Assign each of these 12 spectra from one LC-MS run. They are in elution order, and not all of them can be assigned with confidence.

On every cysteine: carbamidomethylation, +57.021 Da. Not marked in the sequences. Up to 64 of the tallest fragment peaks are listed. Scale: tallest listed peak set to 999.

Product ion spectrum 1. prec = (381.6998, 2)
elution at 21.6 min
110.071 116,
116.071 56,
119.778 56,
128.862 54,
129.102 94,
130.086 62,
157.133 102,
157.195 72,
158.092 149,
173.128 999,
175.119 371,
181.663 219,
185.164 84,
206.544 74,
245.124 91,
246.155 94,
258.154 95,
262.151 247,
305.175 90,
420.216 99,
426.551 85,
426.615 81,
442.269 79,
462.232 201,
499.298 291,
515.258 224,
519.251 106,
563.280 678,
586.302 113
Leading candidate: unknown

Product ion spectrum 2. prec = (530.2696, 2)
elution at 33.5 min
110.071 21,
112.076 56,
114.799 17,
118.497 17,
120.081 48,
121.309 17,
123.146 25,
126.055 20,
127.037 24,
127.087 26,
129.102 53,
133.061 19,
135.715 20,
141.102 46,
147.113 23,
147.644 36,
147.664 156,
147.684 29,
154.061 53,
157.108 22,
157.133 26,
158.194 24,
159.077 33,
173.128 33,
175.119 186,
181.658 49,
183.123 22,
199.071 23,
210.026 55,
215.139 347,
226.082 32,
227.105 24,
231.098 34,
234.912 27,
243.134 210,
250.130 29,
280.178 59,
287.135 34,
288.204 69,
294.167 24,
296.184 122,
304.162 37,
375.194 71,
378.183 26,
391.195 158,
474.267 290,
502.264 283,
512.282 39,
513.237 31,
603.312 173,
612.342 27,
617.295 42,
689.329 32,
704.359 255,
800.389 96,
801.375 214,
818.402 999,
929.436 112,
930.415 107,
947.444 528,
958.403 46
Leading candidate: unidentified
Some peaks fit a peptide that may have been co-isolated: IENTEGIER/2 at m/z 530.77, with y1 175.119, b2 243.134, y2 304.162, y4 474.267, y5 603.312, y6 704.359, y7 818.402, y8 947.444

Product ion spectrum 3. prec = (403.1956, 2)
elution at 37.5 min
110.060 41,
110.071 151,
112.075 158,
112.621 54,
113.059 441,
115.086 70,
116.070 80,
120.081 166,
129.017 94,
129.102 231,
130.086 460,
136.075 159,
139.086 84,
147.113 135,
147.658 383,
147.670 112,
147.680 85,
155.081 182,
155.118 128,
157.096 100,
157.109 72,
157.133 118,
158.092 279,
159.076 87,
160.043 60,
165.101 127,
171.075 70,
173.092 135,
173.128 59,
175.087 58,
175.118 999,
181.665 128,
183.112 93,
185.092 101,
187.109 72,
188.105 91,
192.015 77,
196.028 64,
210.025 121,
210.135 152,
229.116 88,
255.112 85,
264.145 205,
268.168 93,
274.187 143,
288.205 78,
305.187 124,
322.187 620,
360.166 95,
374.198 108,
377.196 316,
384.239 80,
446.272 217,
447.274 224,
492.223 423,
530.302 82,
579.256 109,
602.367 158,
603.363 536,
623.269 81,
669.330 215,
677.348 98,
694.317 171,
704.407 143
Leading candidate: unidentified

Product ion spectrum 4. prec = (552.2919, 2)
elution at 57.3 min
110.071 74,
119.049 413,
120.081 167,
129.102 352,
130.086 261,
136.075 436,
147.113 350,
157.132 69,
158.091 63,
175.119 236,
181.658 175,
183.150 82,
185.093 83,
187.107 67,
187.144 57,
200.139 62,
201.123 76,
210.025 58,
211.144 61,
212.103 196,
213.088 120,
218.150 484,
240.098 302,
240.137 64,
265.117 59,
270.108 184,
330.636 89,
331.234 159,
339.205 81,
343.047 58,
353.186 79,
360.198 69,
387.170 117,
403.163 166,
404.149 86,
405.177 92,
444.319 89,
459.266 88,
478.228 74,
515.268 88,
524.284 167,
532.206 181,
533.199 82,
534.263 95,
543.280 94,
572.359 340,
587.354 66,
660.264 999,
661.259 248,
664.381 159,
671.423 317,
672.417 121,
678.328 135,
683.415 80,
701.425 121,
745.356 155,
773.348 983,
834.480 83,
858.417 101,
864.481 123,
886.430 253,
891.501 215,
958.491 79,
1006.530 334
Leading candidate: [+42.0106]-LCSAADLALK, speculative, 20% or [+42.0106]-LCSAADLLAK, speculative, 15% or another sequence or form, fair, 65%
Peak labels under the best match:
147.113 y1
331.234 y3
444.319 y4
701.425 y7
403.163 b3
660.264 b6
773.348 b7
129.102 y1-H2O
130.086 y1-NH3
683.415 y7-H2O
745.356 a7
543.280 precursor-H2O^2+

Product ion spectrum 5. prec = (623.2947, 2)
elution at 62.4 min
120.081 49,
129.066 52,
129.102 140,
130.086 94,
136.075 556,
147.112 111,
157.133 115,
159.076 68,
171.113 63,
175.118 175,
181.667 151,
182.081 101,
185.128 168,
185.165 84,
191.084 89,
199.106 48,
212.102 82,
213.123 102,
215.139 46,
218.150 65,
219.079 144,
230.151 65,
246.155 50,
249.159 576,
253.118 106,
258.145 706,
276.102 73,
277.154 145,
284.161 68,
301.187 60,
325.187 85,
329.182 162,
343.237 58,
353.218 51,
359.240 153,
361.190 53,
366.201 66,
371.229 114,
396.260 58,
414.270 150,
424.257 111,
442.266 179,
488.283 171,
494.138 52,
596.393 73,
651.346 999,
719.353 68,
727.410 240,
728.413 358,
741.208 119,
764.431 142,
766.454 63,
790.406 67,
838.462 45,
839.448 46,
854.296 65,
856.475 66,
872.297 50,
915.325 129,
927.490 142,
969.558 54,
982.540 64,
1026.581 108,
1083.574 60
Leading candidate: no peptide assigned

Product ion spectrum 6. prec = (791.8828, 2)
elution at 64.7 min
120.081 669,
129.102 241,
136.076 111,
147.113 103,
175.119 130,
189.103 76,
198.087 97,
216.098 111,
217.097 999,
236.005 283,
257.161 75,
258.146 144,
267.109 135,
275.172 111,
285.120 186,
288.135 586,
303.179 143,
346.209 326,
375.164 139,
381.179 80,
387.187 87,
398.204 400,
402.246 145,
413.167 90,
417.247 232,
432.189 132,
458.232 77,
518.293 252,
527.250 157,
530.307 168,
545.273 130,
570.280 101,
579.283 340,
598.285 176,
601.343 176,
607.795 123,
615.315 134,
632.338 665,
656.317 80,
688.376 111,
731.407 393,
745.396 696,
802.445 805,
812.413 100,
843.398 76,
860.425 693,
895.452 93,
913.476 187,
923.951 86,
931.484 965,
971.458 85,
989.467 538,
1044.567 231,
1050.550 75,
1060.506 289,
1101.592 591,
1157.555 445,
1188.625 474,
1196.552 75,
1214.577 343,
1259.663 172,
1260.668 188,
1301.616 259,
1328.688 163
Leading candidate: none found

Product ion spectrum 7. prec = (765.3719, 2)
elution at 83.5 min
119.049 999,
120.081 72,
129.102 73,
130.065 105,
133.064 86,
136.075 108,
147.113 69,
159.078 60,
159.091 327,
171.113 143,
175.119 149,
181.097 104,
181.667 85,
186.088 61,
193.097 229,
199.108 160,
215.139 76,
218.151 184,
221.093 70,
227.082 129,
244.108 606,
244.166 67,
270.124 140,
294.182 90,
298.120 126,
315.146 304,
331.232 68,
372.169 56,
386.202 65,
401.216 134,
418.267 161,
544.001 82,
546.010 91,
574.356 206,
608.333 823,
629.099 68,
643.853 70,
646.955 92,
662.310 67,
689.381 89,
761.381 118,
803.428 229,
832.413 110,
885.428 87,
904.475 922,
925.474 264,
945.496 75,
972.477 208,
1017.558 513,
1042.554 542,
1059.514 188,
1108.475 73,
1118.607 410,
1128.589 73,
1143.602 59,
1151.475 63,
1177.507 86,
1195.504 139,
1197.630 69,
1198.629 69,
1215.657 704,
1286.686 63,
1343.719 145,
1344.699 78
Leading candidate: GQWVSPPFEPTER, tentative, 55% or another sequence or form, tentative, 45%
Peak labels:
175.119 y1
972.477 y8
1059.514 y9
186.088 b2
372.169 b3
120.081 imm. F
159.091 imm. W
Looks chimeric with: WGAPTITNDGVSIAK/2 at m/z 765.40, with y1 147.113, y2 218.151, b2 244.108, b3 315.146, y3 331.232, y4 418.267, y6 574.356, y7 689.381, y8 803.428, y9 904.475, y10 1017.558, y11 1118.607, y12 1215.657, y14 1343.719

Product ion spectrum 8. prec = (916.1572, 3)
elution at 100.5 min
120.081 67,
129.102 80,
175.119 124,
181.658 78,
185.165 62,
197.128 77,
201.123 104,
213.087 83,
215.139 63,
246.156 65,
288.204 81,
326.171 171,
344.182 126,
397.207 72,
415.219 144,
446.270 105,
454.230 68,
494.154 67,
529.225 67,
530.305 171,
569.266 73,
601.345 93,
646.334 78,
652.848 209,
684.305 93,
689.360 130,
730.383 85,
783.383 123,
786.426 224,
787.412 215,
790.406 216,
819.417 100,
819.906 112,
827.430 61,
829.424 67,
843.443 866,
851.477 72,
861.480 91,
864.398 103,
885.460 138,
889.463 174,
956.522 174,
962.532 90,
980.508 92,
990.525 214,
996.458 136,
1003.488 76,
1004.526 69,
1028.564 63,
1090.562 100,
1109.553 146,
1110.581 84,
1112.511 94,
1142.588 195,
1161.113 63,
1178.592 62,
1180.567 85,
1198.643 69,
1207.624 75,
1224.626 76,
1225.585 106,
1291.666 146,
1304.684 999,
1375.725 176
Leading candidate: no confident match
Some peaks fit a peptide that may have been co-isolated: LTEIAPGAVETEFSLVR/2 at m/z 916.49, with y1 175.119, b2 215.139, b3 344.182, y8 980.508, y11 1207.624, y12 1304.684, y13 1375.725

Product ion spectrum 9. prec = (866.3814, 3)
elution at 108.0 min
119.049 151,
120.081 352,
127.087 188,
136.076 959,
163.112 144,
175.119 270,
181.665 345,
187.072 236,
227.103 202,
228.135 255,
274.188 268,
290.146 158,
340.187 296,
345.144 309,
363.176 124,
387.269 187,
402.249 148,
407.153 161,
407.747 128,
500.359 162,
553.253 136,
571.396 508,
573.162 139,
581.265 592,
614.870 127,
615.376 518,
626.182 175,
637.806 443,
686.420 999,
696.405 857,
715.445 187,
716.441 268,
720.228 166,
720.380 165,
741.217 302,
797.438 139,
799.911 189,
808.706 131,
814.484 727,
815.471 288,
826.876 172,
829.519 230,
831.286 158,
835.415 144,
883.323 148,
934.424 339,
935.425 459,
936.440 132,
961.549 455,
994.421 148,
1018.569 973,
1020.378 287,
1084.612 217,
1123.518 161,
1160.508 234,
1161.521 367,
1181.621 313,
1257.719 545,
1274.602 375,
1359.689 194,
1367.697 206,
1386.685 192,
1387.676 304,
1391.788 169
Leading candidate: unidentified

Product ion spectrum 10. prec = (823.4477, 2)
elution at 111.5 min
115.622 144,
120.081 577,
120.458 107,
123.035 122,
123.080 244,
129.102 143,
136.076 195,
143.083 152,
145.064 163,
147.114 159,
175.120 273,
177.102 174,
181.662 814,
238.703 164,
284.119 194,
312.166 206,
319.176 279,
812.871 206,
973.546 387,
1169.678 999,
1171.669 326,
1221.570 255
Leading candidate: unknown

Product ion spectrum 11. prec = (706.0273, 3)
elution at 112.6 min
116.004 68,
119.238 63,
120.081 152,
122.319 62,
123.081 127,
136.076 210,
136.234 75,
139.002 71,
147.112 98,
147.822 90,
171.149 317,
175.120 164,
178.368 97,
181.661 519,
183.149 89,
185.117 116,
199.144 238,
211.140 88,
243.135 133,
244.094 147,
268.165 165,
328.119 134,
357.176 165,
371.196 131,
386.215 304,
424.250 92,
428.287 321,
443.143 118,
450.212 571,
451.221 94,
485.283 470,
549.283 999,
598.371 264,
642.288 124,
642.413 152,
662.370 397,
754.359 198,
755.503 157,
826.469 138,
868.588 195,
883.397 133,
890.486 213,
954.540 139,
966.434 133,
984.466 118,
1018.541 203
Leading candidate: none found
Some peaks fit a peptide that may have been co-isolated: VVDPDDIETLQDLIVGAM[+15.9949]R/3 at m/z 705.69, with y1 175.120, b2 199.144, y4 450.212, y5 549.283, y6 662.370, b7 754.359, y9 1018.541

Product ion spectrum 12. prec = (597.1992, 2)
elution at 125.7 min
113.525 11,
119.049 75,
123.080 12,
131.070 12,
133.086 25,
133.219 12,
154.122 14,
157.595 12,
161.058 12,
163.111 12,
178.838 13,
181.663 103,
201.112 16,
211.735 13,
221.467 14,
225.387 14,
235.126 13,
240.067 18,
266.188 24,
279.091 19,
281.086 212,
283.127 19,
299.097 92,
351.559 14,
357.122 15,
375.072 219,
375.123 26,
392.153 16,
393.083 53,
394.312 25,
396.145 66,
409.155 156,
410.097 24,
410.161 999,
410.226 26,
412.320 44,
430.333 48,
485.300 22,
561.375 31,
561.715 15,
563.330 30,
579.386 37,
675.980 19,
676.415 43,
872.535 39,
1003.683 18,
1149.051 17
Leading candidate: unidentified

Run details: Source species: Mycobacterium tuberculosis H37Rv. The proteins underwent trypsin digestion. For these measurements the instrument was Orbitrap Eclipse.